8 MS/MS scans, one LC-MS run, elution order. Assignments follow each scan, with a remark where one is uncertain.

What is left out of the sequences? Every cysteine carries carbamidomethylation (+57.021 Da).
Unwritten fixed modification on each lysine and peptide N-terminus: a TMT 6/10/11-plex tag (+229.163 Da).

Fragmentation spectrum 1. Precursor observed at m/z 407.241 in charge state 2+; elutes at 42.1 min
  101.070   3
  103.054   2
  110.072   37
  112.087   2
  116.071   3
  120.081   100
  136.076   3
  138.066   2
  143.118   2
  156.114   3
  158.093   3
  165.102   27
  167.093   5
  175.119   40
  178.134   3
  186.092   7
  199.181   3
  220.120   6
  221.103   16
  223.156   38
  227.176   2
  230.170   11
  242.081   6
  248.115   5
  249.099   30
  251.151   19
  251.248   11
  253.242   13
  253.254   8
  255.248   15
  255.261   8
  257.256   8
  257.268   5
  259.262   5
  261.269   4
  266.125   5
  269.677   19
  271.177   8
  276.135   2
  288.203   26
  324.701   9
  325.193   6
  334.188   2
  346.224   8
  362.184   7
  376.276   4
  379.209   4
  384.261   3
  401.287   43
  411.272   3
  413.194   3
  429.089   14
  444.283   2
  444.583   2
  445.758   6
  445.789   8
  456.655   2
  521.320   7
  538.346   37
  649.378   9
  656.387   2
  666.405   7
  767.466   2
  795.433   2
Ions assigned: none made
Proposed sequence: unassigned

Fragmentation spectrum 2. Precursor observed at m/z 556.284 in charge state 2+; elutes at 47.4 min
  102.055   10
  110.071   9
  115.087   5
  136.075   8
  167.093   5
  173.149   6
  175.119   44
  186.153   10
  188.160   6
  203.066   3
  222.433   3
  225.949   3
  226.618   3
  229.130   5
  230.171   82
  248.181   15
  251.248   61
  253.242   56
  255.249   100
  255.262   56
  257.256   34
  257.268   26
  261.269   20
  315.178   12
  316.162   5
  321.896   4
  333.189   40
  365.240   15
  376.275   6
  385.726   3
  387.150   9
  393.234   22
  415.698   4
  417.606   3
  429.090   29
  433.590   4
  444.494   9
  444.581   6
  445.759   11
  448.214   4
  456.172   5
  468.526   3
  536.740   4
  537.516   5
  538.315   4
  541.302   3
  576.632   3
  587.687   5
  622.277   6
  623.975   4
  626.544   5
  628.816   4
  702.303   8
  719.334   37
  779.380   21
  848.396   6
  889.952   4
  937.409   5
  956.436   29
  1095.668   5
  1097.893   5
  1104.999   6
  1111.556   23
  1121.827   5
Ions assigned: 175.119 -> y1 +R; 333.189 -> y3 +SA; 448.214 -> y4 +D; 622.277 -> y6 +SS; 719.334 -> y7 +P; 393.234 -> b1 +Y; 779.380 -> b5; 229.130 -> y2-NH3; 315.178 -> y3-H2O; 316.162 -> y3-NH3; 702.303 -> y7-NH3; 848.396 -> b6-H2O; 365.240 -> a1; 1111.556 -> p; 387.150 -> PSSD internal; 136.075 -> immonium Y; 230.171 -> intact tag
Proposed sequence: YPSSDSAR (prob. 0.75)

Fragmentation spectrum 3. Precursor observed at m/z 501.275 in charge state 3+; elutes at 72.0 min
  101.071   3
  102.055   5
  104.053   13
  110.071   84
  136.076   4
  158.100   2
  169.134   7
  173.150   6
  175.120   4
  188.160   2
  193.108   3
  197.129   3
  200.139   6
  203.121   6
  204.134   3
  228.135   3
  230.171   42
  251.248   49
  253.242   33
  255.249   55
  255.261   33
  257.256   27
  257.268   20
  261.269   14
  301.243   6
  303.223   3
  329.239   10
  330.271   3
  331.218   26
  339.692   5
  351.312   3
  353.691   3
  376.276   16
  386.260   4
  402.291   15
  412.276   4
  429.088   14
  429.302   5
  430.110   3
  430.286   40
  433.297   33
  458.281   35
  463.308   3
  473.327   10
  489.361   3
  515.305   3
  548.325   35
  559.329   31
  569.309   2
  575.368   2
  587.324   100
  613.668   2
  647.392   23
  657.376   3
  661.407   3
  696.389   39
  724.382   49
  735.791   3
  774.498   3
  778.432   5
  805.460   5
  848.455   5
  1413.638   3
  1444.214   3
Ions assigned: 376.276 -> y1 +K; 433.297 -> y2 +G; 548.325 -> y3 +D; 647.392 -> y4 +V; 778.432 -> y5 +M; 329.239 -> b1 +V; 458.281 -> b2 +E; 587.324 -> b3 +E; 724.382 -> b4 +H; 569.309 -> b3-H2O; 353.691 -> b4-H2O++; 301.243 -> a1; 430.286 -> a2; 559.329 -> a3; 696.389 -> a4; 102.055 -> immonium E; 104.053 -> immonium M; 110.071 -> immonium H; 230.171 -> intact tag
Proposed sequence: VEEHMVDGK (prob. 0.99)
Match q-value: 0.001
Order taken from the database: none

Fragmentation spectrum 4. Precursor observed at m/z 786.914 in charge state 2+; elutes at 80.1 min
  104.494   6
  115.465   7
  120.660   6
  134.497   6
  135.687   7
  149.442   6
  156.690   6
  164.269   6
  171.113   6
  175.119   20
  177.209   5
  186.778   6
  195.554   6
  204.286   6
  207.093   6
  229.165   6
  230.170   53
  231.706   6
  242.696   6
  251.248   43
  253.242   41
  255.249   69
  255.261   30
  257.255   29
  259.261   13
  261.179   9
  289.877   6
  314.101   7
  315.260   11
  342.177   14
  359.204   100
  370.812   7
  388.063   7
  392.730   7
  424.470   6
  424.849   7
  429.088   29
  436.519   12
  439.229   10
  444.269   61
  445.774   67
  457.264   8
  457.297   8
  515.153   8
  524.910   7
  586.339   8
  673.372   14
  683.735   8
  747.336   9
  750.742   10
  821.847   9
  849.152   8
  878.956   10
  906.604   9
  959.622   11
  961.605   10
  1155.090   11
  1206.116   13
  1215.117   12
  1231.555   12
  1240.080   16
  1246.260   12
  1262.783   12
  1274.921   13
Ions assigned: 175.119 -> y1 +R; 359.204 -> y3 +PS; 457.297 -> b2 +IN; 586.339 -> b3 +E; 673.372 -> b4 +S; 342.177 -> y3-NH3; 315.260 -> a1; 230.170 -> intact tag
Proposed sequence: INESLANQDPSR (prob. 0.55)

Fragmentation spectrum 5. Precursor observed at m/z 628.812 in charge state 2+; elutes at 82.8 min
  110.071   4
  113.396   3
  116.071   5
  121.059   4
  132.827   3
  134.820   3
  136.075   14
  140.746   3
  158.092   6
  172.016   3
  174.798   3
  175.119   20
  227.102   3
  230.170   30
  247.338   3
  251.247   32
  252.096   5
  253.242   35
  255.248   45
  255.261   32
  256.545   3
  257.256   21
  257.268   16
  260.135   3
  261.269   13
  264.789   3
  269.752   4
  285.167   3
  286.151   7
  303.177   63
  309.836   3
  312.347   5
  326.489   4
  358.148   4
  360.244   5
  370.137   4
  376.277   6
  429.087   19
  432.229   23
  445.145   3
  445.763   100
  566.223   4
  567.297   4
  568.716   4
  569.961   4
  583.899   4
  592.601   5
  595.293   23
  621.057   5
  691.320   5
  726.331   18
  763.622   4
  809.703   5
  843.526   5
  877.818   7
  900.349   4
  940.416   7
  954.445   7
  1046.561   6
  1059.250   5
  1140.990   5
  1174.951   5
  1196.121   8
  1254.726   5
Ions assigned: 175.119 -> y1 +R; 303.177 -> y2 +Q; 940.416 -> y7; 432.229 -> b2 +SD; 595.293 -> b3 +Y; 726.331 -> b4 +M; 954.445 -> b6 +LD; 158.092 -> y1-NH3; 285.167 -> y2-H2O; 286.151 -> y2-NH3; 567.297 -> a3; 136.075 -> immonium Y; 230.170 -> intact tag
Proposed sequence: SDYMLDQR (prob. 0.80)

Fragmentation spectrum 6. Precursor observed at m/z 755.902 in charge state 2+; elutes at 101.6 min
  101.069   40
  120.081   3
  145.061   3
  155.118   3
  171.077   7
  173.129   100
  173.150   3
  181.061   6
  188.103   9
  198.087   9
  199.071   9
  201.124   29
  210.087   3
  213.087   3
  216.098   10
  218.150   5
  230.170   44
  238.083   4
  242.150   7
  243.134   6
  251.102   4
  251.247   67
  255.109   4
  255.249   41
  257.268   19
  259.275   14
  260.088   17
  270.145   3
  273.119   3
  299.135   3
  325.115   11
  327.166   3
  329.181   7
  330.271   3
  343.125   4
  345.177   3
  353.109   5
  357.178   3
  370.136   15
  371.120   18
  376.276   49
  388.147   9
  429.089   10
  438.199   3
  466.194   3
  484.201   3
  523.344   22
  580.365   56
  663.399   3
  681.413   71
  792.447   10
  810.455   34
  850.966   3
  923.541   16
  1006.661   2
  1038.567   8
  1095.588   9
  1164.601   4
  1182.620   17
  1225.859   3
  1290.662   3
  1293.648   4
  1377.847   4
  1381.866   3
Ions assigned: none made
Proposed sequence: unassigned

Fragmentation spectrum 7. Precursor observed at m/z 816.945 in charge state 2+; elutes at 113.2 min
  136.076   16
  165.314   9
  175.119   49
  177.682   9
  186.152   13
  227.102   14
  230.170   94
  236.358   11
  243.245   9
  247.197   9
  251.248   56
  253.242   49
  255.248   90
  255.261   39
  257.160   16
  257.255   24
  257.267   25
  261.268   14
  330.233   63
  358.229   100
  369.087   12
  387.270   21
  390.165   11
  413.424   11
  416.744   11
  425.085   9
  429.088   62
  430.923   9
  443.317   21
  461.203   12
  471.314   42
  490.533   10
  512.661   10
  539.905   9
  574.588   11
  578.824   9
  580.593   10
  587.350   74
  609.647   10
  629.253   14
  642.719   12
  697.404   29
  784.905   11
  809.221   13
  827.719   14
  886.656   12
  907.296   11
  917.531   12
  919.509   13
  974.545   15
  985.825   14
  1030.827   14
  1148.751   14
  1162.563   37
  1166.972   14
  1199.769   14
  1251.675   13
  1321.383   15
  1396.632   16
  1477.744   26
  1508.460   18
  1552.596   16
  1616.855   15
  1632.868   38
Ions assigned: 175.119 -> y1 +R; 387.270 -> y3 +IV; 587.350 -> y5 +AE; 1162.563 -> y10; 358.229 -> b1 +Q; 471.314 -> b2 +L; 697.404 -> b4 +PE; 257.160 -> y2-NH3; 330.233 -> a1; 443.317 -> a2; 1632.868 -> p; 390.165 -> PEY internal; 461.203 -> PEYA internal; 136.076 -> immonium Y; 230.170 -> intact tag
Proposed sequence: QLPEYADAEIVR (prob. 0.80)

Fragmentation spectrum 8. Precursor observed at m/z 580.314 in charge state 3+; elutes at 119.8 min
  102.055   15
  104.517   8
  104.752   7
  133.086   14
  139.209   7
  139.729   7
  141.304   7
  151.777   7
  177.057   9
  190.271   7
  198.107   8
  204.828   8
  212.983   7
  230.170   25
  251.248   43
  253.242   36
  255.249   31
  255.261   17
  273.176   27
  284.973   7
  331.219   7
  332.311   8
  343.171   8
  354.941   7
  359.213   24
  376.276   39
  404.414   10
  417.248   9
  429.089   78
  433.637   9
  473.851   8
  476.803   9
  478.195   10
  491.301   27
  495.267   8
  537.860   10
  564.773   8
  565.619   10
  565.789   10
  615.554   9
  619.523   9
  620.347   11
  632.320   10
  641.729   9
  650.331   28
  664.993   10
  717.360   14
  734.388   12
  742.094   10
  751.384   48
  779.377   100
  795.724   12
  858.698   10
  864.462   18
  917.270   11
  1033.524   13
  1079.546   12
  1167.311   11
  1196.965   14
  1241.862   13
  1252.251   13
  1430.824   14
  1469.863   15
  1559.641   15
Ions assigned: 376.276 -> y1 +K; 491.301 -> y2 +D; 620.347 -> y3 +E; 734.388 -> y4 +N; 359.213 -> b1 +E; 650.331 -> b4 +FGS; 779.377 -> b5 +E; 717.360 -> y4-NH3; 632.320 -> b4-H2O; 331.219 -> a1; 751.384 -> a5; 102.055 -> immonium E; 230.170 -> intact tag
Proposed sequence: EFGSEILNEDK (prob. 0.98)
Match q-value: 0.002
Order taken from the database: F2-S4

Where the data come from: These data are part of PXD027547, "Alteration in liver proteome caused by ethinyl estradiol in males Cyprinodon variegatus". organism=Cyprinodon variegatus. The study asks how the synthetic estrogen ethinyl estradiol changes the liver proteome of adult male sheepshead minnow. Fish were exposed to 100 ng/L ethinyl estradiol or a DMSO solvent control for 7 days. Five pools per treatment, each of three fish, were labelled in one TMT10-plex set and split into 8 fractions. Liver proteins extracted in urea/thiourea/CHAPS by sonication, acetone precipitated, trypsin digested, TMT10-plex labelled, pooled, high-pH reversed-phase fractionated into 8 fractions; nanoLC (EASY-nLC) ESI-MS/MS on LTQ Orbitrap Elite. Recorded for this sample: run type: fraction series; material: liver; sex: male; TMT mix: 5 ethinyl estradiol 100 ng/L pools and 5 solvent control (DMSO) pools; time: 7 days exposure. Proteins were cut into peptides with trypsin. The instrument was LTQ Orbitrap Elite.